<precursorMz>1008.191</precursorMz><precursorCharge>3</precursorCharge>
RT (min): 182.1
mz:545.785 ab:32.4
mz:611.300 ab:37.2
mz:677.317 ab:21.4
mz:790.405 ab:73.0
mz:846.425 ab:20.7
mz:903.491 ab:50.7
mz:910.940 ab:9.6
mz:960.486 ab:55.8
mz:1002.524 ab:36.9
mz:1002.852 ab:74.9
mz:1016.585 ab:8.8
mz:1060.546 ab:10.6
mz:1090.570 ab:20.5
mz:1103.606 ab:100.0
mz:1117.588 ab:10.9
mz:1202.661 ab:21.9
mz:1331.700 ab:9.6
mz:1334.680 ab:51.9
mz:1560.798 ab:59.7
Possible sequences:
* VTEGRPHVVDMIKNDEVSLIINTTEGR: 90%
Mods: none; Molecular formula: C128H216N38O44S; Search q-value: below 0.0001; Protein: Carbamoyl phosphate synthase large chain (carB, Q88DU6); Protein positions: 993-1019; Species: Pseudomonas putida; Observed mass: 3021.551 Da
Fragment ions: 1103.606 is y10, 1002.852 is parent-NH3^3+ M+1, 790.405 is y7, 1560.798 is y14, 960.486 is b17^2+, 1334.680 is b12, 903.491 is y8, 611.300 is b11^2+, 1002.524 is parent-NH3^3+, 545.785 is b10^2+, 1202.661 is y11, 677.317 is y6, 846.425 is b15^2+, 1090.570 is b10, 1060.546 is b19^2+, 910.940 is b16^2+, 1331.700 is y12, 1016.585 is y9

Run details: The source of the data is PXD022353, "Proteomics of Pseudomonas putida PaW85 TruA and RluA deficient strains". This one is from Pseudomonas putida KT2440. Enzyme used for proteolysis: trypsin. The instrument was LTQ Orbitrap XL.